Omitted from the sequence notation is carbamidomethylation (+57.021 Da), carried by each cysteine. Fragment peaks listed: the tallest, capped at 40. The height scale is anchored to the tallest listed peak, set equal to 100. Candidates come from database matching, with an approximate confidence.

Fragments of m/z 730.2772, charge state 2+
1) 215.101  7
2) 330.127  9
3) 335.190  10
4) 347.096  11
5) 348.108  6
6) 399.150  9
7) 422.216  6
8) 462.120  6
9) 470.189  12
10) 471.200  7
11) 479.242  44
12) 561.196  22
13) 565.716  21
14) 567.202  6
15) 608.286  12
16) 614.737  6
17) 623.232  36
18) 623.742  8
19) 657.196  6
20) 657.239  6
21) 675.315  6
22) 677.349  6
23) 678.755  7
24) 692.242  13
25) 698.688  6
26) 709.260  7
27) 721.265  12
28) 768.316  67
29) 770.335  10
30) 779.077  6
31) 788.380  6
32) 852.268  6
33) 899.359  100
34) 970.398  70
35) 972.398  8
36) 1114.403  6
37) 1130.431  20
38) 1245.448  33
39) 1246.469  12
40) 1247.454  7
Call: DVDCAMCEGSSTK, probability 99%
PTMs: only the fixed ones
Precursor mass error: -1.8 ppm
Intensity explained: 73%
Bonds covered: 8 of 12
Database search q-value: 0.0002
Species: Candidatus Lokiarchaeum
Precursor neutral mass: 1458.540 Da
Residues whose order the peaks leave open: D1-V2, G9-S10, S11-K13
Peak annotations: 335.190: y3, 479.242: y5, 608.286: y6, 768.316: y7, 899.359: y8, 970.398: y9, 1130.431: y10, 565.716: y10++, 1245.448: y11, 623.232: y11++, 215.101: b2, 330.127: b3, 561.196: b5, 692.242: b6, 852.268: b7, 721.265: prec-H2O++

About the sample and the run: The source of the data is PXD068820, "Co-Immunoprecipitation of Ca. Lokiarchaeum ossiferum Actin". The sample analysed here came from Candidatus Lokiarchaeum ossiferum. Conditions of this sample: material: formaldehyde-crosslinked cell lysate; treatment: anti-Lokiactin antibody pull-down; extract: immunoprecipitation, on-bead digest. The protease used was trypsin. Data acquired on timsTOF HT.